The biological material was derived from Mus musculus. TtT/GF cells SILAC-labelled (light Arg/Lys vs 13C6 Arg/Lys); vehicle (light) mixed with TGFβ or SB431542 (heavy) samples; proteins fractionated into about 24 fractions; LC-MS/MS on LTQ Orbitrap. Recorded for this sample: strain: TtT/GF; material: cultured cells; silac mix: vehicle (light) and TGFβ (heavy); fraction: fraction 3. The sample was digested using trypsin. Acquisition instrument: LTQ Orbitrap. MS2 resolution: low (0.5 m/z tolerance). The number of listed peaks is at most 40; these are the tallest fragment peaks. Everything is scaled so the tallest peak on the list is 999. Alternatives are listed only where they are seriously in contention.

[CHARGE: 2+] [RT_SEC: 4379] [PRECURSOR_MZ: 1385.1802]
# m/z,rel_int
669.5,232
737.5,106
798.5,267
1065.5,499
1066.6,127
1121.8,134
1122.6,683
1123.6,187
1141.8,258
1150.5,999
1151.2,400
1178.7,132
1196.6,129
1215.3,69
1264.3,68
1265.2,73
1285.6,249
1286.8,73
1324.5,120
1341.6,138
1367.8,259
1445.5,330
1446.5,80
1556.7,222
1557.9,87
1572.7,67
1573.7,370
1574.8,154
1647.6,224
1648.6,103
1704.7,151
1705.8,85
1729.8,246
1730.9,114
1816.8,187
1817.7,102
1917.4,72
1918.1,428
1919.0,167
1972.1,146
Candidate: LQVEPAVDTSGVQC[Carbamidomethyl]YGPGIEGQGVFR[Label:13C(6)]
Match confidence: 0.99
Also possible: nothing close
Modified residues: carbamidomethylation on C14 and a heavy SILAC label on R26
Monoisotopic mass: 2768.3535 Da
Precursor error: -2.8 ppm
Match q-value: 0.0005
From protein: Filamin-A (Flna, Q8BTM8)
Position in protein: 1247-1272
Neutral mass: 2768.346 Da
Annotated peaks: y6 at 669.5, b7 at 737.5, y7 at 798.5, y10 at 1065.5, y11 at 1122.6, y11 iso1 at 1123.6, y22++ at 1150.5, b12-H2O at 1178.7, b12 at 1196.6, y23++ at 1215.3, y24++ at 1264.3, y12 at 1285.6, y12 iso1 at 1286.8, b13 at 1324.5, y13 at 1445.5, y13 iso1 at 1446.5, y14-NH3 at 1556.7, y14-NH3 iso1 at 1557.9, y14 at 1573.7, y14 iso1 at 1574.8, b15 at 1647.6, b15 iso1 at 1648.6, b16 at 1704.7, b16 iso1 at 1705.8, y16 at 1729.8, y16 iso1 at 1730.9, y17 at 1816.8, y17 iso1 at 1817.7, y18 at 1918.1, y18 iso1 at 1919.0, b19 at 1972.1